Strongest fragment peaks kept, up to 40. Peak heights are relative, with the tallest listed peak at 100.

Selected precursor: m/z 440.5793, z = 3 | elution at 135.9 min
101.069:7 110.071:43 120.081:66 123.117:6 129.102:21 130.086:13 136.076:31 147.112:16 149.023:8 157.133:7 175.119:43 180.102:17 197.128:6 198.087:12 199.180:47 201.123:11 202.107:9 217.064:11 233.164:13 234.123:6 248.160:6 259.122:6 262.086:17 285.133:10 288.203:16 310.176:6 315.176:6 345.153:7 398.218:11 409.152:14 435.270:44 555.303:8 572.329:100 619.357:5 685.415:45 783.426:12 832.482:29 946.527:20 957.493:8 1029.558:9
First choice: LIM(ox)NFLHFLR
How sure: very high, 99%
Bond coverage: 7 of 9
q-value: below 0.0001
Neutral mass: 1318.716 Da
Residues whose order the peaks leave open: L1-M3
Peak labels: imm. H (110.071), imm. F (120.081), y(1) (175.119), a(2) (199.180), internal M(ox)N (262.086), internal HF (285.133), y(2) (288.203), internal FLH (398.218), internal M(ox)NF (409.152), y(3) (435.270), y(4)-NH3 (555.303), y(4) (572.329), y(5) (685.415), y(6) (832.482), y(7) (946.527), y(8)-CH4SO (1029.558)

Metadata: Biological source: Schistosoma mansoni. Sample conditions: material: male posterior third (back end); time: adult, 45 days after mouse infection; sex: male. Digested with trypsin.